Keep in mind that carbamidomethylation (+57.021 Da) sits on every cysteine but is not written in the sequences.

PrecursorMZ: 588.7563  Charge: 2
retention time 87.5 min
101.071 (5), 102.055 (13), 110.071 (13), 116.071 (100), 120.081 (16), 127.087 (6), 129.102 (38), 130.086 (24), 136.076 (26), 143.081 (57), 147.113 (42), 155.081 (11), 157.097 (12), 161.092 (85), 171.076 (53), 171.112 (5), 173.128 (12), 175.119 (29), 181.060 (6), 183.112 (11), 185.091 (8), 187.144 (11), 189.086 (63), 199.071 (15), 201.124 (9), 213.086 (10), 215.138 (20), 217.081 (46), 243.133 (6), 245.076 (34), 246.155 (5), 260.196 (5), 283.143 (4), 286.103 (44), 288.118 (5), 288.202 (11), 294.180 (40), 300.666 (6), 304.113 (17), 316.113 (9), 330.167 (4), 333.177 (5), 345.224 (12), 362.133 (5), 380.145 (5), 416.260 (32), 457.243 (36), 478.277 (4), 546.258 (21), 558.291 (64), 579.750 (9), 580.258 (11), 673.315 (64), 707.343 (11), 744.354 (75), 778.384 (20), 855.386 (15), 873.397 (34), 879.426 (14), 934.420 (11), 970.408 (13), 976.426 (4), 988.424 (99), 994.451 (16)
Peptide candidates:
  STDEAN[Deamidated]TYFK (prob. 99%)
Calculated mass: 1175.4982 Da; Error: -0.2 ppm; Bond coverage: 8 of 9; Protein match: Intelectin-1 (ITLN1, Q8WWA0); Position in protein: 18-27; Organism: Homo sapiens; Measured neutral mass: 1175.498 Da; Stretches of unproven order: S1-T2
Marked peaks: y1 at 147.113, y2 at 294.180, y3 at 457.243, y4 at 558.291, y5 at 673.315, y6 at 744.354, y7 at 873.397, y8 at 988.424, b2 at 189.086, b3 at 304.113, y1-H2O at 129.102, y1-NH3 at 130.086, y7-H2O at 855.386, y8-H2O at 970.408, b2-H2O at 171.076, b3-H2O at 286.103, a2 at 161.092, precursor-H2O²⁺ at 579.750, int TD-H2O at 199.071, int TD at 217.081, int DE at 245.076, int AN[Deamidated]T at 288.118, int DEA at 316.113, int N[Deamidated]TY-H2O at 362.133, int N[Deamidated]TY at 380.145, immonium E at 102.055, immonium F at 120.081, immonium Y at 136.076

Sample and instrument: Sample origin: Homo sapiens. Tryptic peptide digest (20 ug), online 2D-RP/RPLC with first-dimension fractions concatenated or not, 10 fractions alternating between two trap/analytical columns, 360 min gradients, Q Exactive LC-MS/MS. Sample conditions: fraction: 04. Fragmentation mode: HCD.